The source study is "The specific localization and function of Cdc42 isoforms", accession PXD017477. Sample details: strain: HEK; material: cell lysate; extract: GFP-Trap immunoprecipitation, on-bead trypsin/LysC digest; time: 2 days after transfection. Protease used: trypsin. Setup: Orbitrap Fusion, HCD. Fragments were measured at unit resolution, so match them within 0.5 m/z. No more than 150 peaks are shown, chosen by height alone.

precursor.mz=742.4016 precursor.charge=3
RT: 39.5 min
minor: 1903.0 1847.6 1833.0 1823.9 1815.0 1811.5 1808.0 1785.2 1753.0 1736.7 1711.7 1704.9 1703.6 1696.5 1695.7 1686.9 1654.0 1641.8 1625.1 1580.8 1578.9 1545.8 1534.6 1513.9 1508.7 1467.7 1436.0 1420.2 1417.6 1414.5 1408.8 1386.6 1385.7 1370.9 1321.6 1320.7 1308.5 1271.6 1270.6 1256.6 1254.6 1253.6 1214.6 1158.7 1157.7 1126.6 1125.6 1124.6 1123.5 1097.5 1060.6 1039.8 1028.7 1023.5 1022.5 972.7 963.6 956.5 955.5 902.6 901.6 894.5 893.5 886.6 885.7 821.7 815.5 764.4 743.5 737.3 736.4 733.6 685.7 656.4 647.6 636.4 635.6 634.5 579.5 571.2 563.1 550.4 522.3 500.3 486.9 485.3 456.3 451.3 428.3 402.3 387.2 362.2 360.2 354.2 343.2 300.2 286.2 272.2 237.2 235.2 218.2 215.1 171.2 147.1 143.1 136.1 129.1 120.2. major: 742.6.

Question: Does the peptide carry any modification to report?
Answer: No.

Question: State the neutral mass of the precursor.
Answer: The value is 2224.183 Da, the product of (m/z − 1.00728) and 3.

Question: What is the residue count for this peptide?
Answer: Length: 22 residues.

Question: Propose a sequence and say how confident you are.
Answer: GLDGIKELEIGQAGSQRAPSAK (confidence 99%)

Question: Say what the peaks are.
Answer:
147.1  y1 +K
218.2  y2 +A
402.3  y4 +PS
237.2  y5^2+ +A
901.6  y9
451.3  y9^2+
972.7  y10 +A
486.9  y10^2+
1157.7  y12 +GQ
579.5  y12^2+
1270.6  y13 +I
821.7  y16^2+ +ELE
885.7  y17^2+ +K
647.6  y19^3+ +GI
171.2  b2 +GL
286.2  b3 +D
343.2  b4 +G
456.3  b5 +I
955.5  b9
1125.6  b11 +IG
1253.6  b12 +Q
1753.0  b17
1823.9  b18 +A
129.1  y1-18
1578.9  b16-18
143.1  a2
736.4  precursor-18^3+
902.6  y9 iso1
956.5  b9 iso1
1126.6  b11 iso1
1158.7  y12 iso1
1271.6  y13 iso1

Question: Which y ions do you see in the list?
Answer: y1, y2, y4, y5, y9, y10, y12, y13, y16, y17 and y19.

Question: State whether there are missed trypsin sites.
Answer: Yes, 2; the enzyme did not cut after K6 and R17.

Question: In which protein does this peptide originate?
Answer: Condensin complex subunit 1 (NCAPD2, Q15021), residues 1296 to 1317.

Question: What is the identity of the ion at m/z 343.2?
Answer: Ion: b4. m/z: 343.2. Corresponds to the first 4 residues (GLDG), charge 1+.